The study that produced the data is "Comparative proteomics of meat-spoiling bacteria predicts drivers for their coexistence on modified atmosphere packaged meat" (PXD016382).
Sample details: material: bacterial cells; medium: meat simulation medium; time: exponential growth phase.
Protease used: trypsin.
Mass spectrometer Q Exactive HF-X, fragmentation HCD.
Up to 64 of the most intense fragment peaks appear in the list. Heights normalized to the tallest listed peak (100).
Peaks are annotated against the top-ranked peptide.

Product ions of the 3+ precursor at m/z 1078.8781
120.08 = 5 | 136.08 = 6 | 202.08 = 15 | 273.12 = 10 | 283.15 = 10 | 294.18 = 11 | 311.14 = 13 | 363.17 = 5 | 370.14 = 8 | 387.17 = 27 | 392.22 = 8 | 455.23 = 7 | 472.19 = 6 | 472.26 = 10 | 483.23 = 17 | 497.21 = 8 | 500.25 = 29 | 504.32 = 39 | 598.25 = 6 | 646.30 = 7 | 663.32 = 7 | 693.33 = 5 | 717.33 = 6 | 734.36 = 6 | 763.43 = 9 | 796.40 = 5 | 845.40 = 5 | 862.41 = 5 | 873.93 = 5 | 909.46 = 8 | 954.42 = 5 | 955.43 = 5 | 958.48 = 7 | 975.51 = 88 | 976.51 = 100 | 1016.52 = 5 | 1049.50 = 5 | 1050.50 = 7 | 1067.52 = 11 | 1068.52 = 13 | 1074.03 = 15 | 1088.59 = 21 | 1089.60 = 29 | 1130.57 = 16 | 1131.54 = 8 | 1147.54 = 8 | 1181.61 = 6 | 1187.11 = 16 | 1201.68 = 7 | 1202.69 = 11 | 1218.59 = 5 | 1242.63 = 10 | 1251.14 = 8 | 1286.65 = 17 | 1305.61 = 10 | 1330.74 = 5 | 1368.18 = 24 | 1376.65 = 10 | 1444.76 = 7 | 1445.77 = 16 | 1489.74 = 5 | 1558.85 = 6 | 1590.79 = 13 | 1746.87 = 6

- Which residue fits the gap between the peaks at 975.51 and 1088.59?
  Difference 113.08, in line with leucine or isoleucine (L/I) (residue mass 113.08).

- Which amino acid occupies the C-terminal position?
  K (lysine).

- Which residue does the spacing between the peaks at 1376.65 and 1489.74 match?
  They sit 113.09 apart, and that matches leucine or isoleucine (L/I) (residue mass 113.08).

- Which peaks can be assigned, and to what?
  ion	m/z
y4	392.22
y11	1147.54
y12 +A	1218.59
y13 +S	1305.61
y14 +A	1376.65
y15 +L	1489.74
y16 +T	1590.79
y18 +GV	1746.87
y18^2	873.93
y19^2 +A	909.46
y21^2 +DV	1016.52
y22^2 +D	1074.03
y23^2 +I	1130.57
y24^2 +L	1187.11
y25^2 +Q	1251.14
y26^2 +A	1286.65
y27^2 +Y	1368.18
b2 +SN	202.08
b3 +A	273.12
b4 +N	387.17
b5 +I	500.25
b6 +Y	663.32
b7 +A	734.36
b8 +Q	862.41
b9 +L	975.51
b10 +I	1088.59
y25-NH3^2	1242.63
b4-NH3	370.14
b5-NH3	483.23
b6-NH3	646.30
b7-NH3	717.33
b8-NH3	845.40
b9-NH3	958.48
a5	472.26
YAQ internal	363.17
Y immonium	136.08
b9 M+1	976.51

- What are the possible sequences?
  #1 SNANIYAQLIDDVAGVTLASASSHDTEVSGTK	almost certain, 99%

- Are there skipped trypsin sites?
  The peptide contains none.

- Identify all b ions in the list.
  b2, b3, b4, b5, b6, b7, b8, b9 and b10.